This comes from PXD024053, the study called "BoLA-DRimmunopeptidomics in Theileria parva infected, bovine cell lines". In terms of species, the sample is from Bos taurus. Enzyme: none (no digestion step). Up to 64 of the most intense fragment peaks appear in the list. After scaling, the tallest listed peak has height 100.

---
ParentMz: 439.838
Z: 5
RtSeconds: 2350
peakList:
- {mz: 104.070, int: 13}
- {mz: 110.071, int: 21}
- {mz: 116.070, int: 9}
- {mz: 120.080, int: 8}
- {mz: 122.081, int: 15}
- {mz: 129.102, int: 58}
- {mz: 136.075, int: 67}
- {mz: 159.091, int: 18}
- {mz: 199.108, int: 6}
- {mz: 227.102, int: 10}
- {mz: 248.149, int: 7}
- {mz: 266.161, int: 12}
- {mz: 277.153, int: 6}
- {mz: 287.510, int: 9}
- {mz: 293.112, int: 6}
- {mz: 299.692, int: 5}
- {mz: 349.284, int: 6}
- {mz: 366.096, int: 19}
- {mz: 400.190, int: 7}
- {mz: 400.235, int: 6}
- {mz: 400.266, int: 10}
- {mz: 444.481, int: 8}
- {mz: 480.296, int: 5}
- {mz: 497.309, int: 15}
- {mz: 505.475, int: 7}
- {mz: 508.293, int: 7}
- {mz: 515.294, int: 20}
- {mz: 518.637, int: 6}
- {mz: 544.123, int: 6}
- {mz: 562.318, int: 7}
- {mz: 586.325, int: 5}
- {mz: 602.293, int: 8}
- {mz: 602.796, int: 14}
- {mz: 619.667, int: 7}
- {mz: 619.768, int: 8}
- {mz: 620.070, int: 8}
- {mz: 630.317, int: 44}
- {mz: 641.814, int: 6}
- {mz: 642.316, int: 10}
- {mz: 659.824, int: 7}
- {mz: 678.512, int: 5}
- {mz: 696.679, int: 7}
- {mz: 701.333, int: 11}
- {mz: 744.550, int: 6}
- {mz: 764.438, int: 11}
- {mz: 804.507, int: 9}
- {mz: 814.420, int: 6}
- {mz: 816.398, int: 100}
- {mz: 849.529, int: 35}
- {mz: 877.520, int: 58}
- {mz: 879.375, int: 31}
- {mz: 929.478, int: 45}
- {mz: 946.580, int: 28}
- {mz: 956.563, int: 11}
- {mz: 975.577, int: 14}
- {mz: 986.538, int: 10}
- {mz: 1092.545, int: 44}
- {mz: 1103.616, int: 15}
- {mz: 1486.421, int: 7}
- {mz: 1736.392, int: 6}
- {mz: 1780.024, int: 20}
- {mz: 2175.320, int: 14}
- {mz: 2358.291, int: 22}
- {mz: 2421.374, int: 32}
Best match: HKPSKVLSPEYLWDDRKP, probability 0.98
Molecular formula: C101H155N27O28
Calculated monoisotopic mass: 2194.1535 Da
Matched intensity: 53%
Protein match: Globoside alpha-1,3-N-acetylgalactosaminyltransferase 1 (GBGT1, A0AAA9SU88)
Position in protein: 340-357
Taxon: Bos taurus
Residues the ladder does not order: H1-K2, P3-S8, P9-E10, R16-K17
Peaks accounted for: [(110.071, "immonium H"), (116.070, "y1"), (136.075, "immonium Y"), (159.091, "immonium W"), (199.108, "int(PE-CO)"), (227.102, "int(PE)"), (248.149, "b2-H2O"), (266.161, "b2"), (277.153, "int(YL)"), (293.112, "int(EY)"), (400.190, "y6-NH3++"), (400.266, "y3"), (515.294, "y4"), (602.293, "y9-H2O++"), (630.317, "y5"), (659.824, "y10++"), (816.398, "y6"), (849.529, "a8"), (877.520, "b8"), (929.478, "y7"), (956.563, "b9-H2O"), (1092.545, "y8"), (1103.616, "b10")]